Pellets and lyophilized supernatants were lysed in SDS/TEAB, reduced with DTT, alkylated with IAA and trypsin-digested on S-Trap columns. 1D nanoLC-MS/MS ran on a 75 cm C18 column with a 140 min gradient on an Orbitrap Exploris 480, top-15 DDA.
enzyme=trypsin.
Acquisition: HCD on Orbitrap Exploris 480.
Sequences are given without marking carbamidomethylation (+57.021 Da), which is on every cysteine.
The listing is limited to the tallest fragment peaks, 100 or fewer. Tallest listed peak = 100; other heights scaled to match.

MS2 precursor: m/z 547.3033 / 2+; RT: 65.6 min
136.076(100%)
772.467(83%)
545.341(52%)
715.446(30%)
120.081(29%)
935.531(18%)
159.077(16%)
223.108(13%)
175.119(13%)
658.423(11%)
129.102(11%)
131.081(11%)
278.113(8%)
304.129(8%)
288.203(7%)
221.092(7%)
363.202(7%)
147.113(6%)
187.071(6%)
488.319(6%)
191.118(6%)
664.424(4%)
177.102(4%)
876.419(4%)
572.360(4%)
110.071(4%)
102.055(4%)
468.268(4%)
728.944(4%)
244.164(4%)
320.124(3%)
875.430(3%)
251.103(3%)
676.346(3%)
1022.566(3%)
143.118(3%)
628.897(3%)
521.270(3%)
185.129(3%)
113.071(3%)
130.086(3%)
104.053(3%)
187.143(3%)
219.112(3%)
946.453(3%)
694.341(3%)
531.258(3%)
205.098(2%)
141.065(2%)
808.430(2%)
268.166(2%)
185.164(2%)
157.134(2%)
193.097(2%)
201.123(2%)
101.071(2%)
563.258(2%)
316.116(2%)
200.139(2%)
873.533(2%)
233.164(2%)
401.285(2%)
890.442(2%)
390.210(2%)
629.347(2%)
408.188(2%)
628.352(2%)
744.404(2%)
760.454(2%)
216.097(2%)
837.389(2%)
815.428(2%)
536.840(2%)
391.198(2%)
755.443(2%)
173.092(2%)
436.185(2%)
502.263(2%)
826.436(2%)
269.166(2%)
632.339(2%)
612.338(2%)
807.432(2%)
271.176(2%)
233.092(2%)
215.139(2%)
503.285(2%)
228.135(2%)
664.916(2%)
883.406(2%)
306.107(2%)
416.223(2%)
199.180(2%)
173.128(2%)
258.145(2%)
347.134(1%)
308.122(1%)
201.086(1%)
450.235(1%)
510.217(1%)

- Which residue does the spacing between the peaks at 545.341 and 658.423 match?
  That is a gap of 113.082, so it matches leucine or isoleucine (L/I) (residue mass 113.084).

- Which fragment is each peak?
    131.081 a2+
  136.076 immonium Y
  141.065 b2-H2O+
  159.077 b2+
  173.128 internal SI-CO
  175.119 y1+
  193.097 internal YG-CO
  201.123 internal SI
  221.092 internal YG
  223.108 internal SY-CO
  228.135 internal GGI
  233.092 internal SY-H2O
  251.103 internal SY
  258.145 internal IGS
  271.176 y2-NH3+
  278.113 internal YGG
  288.203 y2+
  304.129 b3-H2O+
  308.122 internal SYG
  391.198 internal YGGI
  401.285 y3+
  408.188 a5+
  436.185 b5+
  468.268 y9++
  488.319 y4+
  531.258 b6-H2O+
  545.341 y5+
  658.423 y6+
  715.446 y7+
  755.443 y8-NH3+
  772.467 y8+
  935.531 y9+
  1022.566 y10+

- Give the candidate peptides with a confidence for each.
  ASYGGIGSIIR
Estimated probability: 0.99

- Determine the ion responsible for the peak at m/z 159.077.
  The peak at m/z 159.077 is assigned to b2+, which represents the first 2 residues (AS), charge 1+.

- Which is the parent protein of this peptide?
  Putative CtpA-like serine protease (BILFYP9_03199, A0A6N2W8A0, Bacteroides intestinalis), residues 95 to 105 (other genes whose proteins hold it: 7).